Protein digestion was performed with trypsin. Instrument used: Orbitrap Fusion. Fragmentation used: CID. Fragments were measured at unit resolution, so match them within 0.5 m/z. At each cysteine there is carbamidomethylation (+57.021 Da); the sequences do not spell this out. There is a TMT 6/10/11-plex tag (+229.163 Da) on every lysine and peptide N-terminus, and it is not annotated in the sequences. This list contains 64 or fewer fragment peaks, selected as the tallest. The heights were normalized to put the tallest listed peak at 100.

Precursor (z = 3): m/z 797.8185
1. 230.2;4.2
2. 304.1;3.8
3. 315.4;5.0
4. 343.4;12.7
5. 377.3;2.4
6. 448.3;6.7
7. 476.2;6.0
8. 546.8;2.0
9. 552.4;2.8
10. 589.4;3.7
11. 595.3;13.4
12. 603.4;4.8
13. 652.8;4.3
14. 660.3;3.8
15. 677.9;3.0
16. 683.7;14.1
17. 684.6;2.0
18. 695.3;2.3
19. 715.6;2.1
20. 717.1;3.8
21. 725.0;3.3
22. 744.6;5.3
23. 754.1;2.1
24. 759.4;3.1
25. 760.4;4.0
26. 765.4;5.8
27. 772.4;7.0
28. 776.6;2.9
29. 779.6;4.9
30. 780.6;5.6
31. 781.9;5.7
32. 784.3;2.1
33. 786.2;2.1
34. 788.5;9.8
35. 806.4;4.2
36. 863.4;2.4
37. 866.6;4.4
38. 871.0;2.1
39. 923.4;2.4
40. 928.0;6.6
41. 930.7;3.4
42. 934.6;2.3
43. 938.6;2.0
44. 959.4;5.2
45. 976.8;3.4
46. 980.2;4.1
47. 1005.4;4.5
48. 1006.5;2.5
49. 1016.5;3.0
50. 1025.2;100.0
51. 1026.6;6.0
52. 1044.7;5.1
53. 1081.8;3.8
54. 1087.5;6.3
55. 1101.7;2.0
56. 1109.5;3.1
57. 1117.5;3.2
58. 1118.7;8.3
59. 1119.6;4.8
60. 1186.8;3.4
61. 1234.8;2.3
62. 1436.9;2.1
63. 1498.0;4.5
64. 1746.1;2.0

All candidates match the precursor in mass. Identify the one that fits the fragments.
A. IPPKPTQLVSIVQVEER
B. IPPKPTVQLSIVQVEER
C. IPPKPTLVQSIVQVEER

Best fit: C
How many b and y ions does each candidate match? 17 for A, 17 for B and 21 for C.

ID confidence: 99%
What each peak is: {"304.1": "y(2)", "660.3": "y(5)", "759.4": "y(6)", "959.4": "y(8)", "1087.5": "y(9)", "1186.8": "y(10)", "1498.0": "y(13)", "928.0": "y(14)(2+)", "976.8": "y(15)(2+)", "1025.2": "y(16)(2+)", "683.7": "y(16)(3+)", "343.4": "b(1)", "603.4": "b(7)(2+)", "717.1": "b(9)(2+)", "930.7": "b(13)(2+)", "980.2": "b(14)(2+)", "1044.7": "b(15)(2+)", "315.4": "a(1)"}